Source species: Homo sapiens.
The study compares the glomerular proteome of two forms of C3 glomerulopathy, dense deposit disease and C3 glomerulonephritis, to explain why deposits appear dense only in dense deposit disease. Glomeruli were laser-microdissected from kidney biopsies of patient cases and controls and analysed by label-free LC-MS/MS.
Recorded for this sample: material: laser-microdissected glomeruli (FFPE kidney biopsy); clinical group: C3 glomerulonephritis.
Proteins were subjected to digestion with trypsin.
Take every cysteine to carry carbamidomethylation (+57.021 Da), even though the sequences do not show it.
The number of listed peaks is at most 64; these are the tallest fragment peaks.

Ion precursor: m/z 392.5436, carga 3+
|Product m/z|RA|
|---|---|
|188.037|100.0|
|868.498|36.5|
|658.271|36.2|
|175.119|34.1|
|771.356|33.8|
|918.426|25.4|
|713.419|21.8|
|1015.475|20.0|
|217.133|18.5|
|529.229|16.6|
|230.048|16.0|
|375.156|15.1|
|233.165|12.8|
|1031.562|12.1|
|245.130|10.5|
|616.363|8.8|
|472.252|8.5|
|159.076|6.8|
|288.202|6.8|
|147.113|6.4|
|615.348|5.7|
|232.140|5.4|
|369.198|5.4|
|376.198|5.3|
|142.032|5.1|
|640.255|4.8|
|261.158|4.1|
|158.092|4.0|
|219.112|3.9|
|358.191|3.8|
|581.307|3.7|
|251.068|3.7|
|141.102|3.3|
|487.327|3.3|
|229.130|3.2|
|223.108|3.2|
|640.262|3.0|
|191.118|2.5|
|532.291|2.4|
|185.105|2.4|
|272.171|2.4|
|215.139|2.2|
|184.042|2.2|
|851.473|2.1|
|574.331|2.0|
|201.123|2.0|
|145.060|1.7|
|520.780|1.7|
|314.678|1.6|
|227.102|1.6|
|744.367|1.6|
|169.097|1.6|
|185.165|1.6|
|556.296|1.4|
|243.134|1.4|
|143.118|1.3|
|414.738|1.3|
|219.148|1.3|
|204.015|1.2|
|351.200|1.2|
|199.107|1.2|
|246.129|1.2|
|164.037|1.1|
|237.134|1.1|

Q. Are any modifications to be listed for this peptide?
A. No.

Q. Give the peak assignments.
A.
  175.119 y1
  288.202 y2
  615.348 y5
  868.498 y7
  1031.562 y8
  145.060 b2
  158.092 y1-NH3
  851.473 y7-NH3

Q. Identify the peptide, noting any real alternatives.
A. GSYPRPTELR
Confidence: 98%
Close rivals: none close

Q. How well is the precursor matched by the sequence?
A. Taking 392.5438 as the calculated m/z, the error equals -0.4 ppm.

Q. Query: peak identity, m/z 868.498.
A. The annotation at m/z 868.498 is y7, which stands for the last 7 residues (PRPTELR), charge 1+.

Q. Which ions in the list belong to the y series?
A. y1, y2, y5, y7 and y8.

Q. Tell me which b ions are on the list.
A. b2.